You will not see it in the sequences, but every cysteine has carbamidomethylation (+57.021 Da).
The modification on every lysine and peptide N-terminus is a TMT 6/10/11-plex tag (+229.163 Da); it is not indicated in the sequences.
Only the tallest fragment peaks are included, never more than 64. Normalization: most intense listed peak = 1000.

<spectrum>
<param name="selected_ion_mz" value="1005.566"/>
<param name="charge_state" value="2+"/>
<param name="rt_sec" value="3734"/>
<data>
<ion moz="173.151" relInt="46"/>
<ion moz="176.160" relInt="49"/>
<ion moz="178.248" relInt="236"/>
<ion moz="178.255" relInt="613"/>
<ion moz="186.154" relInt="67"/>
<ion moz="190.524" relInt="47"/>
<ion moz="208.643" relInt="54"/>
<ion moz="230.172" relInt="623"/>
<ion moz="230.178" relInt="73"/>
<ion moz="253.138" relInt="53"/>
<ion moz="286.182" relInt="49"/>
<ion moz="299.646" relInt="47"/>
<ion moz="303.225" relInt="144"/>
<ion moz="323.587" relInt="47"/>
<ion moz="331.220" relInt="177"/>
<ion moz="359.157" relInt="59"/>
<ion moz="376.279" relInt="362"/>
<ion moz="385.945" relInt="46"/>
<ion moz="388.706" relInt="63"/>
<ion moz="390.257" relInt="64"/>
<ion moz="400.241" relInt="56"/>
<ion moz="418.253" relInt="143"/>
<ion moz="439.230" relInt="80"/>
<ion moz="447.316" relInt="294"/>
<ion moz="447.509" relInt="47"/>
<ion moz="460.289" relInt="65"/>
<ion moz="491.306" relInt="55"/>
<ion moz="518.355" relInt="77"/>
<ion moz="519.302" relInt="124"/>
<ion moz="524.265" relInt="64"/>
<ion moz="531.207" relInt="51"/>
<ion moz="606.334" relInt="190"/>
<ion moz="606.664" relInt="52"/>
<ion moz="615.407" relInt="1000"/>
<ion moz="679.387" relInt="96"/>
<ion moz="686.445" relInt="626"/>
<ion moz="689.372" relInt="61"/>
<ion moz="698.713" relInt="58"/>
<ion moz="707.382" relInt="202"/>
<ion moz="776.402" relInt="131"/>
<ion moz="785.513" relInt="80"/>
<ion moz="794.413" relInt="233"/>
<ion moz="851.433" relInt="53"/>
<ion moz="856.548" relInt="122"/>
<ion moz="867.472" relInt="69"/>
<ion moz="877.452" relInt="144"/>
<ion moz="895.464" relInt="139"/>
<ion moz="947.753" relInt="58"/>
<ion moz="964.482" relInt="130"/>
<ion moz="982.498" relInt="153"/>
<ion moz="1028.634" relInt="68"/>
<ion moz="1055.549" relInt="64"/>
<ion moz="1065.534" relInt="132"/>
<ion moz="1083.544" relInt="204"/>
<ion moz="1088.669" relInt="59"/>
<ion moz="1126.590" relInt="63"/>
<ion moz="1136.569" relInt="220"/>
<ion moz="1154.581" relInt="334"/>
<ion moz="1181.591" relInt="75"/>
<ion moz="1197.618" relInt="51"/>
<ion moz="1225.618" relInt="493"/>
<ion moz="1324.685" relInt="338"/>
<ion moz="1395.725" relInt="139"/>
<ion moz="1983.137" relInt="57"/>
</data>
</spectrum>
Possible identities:
- TSTSTSTSTAAVAPAAK (99%)
PTMs: only the fixed ones
Backbone bonds with an ion: 16 of 16
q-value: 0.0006
Precursor neutral mass: 2009.117 Da
Order not shown by the fragments: none
Labelled peaks: whole tag 230.172, a1+ 303.225, b1+ 331.220, y1+ 376.279, a2+ 390.257, b2-H2O+ 400.241, b2+ 418.253, y2+ 447.316, a3+ 491.306, y3+ 518.355, b3+ 519.302, b4+ 606.334, y4+ 615.407, a5+ 679.387, y5+ 686.445, b5-H2O+ 689.372, b5+ 707.382, b6-H2O+ 776.402, y6+ 785.513, b6+ 794.413, y7+ 856.548, a7+ 867.472, b7-H2O+ 877.452, b7+ 895.464, b8-H2O+ 964.482, b8+ 982.498, y9+ 1028.634, a9+ 1055.549, b9-H2O+ 1065.534, b9+ 1083.544, a10+ 1126.590, b10-H2O+ 1136.569, b10+ 1154.581, a11+ 1197.618, b11+ 1225.618, b12+ 1324.685, b13+ 1395.725

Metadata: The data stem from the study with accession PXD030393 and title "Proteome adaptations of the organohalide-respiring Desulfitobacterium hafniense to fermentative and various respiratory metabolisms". Organism of origin: Desulfitobacterium hafniense DCB-2. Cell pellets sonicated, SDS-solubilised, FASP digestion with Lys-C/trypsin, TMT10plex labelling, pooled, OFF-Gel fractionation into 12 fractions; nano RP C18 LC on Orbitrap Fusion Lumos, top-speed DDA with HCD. Proteins were subjected to digestion with trypsin. The instrument in this experiment was Orbitrap Fusion Lumos; ions were fragmented by HCD.